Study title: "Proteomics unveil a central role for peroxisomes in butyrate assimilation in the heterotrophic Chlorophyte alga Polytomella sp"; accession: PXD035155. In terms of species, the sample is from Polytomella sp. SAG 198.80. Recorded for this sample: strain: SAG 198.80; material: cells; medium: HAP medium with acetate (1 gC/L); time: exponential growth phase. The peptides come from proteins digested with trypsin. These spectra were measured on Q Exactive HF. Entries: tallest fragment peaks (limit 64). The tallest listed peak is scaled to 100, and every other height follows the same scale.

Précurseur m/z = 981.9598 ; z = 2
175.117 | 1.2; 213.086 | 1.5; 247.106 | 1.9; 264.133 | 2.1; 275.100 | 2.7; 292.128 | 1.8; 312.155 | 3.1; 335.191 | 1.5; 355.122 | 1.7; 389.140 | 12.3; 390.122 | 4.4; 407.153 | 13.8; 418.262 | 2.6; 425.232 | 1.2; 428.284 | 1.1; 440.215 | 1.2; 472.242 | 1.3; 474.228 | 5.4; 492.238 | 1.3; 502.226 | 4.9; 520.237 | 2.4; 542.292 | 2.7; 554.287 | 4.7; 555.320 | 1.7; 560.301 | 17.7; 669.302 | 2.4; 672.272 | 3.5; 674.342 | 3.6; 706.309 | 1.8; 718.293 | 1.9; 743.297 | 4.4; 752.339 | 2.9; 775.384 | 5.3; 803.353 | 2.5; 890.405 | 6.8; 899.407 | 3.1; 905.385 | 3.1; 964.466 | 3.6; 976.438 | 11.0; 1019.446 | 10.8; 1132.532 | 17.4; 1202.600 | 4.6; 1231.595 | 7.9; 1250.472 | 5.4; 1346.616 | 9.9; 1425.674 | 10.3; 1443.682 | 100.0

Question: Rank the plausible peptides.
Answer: QYDIPDVIEDTNPQTSK (99%)

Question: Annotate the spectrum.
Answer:
ion	m/z
internal-PD	213.086
a2	264.133
b2-17	275.100
b2	292.128
internal-PDV	312.155
y3	335.191
b3-18	389.140
b3-17	390.122
b3	407.153
internal-IPDV	425.232
a4	492.238
b4-18	502.226
b4	520.237
y5-18	542.292
y5	560.301
internal-PDVIED	669.302
y6	674.342
y7	775.384
y8	890.405
y9	1019.446
y10	1132.532
y11	1231.595
y12	1346.616
y13-18	1425.674
y13	1443.682

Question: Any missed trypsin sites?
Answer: No.

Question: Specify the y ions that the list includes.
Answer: y3, y5, y6, y7, y8, y9, y10, y11, y12 and y13.

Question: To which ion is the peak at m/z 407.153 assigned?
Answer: m/z 407.153 is identified as b3, representing the first 3 residues (QYD), charge 1+.